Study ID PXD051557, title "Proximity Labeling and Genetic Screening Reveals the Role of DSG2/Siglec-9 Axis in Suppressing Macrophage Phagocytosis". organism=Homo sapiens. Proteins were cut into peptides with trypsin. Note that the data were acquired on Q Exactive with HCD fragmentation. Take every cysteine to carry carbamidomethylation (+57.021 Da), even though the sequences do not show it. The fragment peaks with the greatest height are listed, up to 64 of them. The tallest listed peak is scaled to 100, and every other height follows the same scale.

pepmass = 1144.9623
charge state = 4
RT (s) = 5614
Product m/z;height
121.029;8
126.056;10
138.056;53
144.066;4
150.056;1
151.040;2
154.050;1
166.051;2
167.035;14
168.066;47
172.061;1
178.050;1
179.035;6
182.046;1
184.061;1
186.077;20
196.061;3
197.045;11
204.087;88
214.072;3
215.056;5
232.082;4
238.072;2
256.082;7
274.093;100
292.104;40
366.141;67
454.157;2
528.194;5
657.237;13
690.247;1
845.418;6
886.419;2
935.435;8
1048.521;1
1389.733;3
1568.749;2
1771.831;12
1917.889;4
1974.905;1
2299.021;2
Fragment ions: no assignments
Likeliest peptide: unknown